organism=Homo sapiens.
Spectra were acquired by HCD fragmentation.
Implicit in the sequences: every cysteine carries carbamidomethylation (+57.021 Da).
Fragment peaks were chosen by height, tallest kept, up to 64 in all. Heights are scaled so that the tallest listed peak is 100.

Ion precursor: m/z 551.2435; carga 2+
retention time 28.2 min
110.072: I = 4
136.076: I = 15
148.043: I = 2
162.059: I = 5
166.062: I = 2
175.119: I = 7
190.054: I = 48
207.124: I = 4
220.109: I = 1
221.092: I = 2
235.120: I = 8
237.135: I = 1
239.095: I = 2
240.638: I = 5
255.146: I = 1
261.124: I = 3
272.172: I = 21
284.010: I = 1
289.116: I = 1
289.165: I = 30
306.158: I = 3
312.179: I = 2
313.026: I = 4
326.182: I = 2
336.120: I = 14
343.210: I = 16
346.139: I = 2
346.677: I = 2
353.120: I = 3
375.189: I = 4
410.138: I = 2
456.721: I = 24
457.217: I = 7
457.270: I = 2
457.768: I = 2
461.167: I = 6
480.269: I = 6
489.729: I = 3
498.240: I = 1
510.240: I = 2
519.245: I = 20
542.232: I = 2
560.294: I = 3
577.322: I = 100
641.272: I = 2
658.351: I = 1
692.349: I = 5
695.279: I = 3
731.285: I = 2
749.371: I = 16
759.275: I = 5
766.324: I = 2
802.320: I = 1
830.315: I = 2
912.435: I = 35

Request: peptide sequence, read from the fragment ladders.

From precursor m/z 551.2435 and charge 2+, the neutral mass comes to 1100.472 Da.

Start at 19.018 (water plus a proton) and follow the y series from the C-terminus:
y1 175.119: +156.101 = R
y2 272.172: +97.053 = P
y3 343.210: +71.038 = A
y4 480.269: +137.059 = H
y5 577.322: +97.053 = P
y6 692.349: +115.027 = D
y7 749.371: +57.022 = G
y8 912.435: +163.064 = Y
Delta (MH+ - last y): 189.04 = M(+15.99) with the terminal +42.01

b ions in order from the N-terminus, measured from a proton (1.007):
b1 190.054: +189.047 = M(+15.99) with the terminal +42.01
b2 353.120: +163.066 = Y
b3 410.138: +57.018 = G
b? 759.275: +349.137 = possibly W + Y (order not shown)
b? 830.315: +71.040 = A
Last b -> MH+ - H2O (whole peptide): 253.15 = possibly P + R (order not shown)

The peptide matched here is (ac)-M(ox)YGDPHAPR; its mass is calculated as 1100.471 Da.

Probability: 99%
Peak annotations:
* 175.119 = y1
* 272.172 = y2
* 343.210 = y3
* 480.269 = y4
* 240.638 = y4^2
* 577.322 = y5
* 289.165 = y5^2
* 692.349 = y6
* 346.677 = y6^2
* 749.371 = y7
* 375.189 = y7^2
* 912.435 = y8
* 456.721 = y8^2
* 190.054 = b1
* 353.120 = b2
* 410.138 = b3
* 759.275 = b6
* 830.315 = b7
* 255.146 = y2-NH3
* 326.182 = y3-NH3
* 560.294 = y5-NH3
* 346.139 = b3-CH4SO
* 461.167 = b4-CH4SO
* 695.279 = b6-CH4SO
* 162.059 = a1
* 731.285 = a6
* 802.320 = a7
* 519.245 = precursor-CH4SO^2
* 207.124 = internal-PH-CO
* 221.092 = internal-YG
* 235.120 = internal-PH
* 306.158 = internal-PHA
* 336.120 = internal-YGD
* 110.072 = H immonium
* 136.076 = Y immonium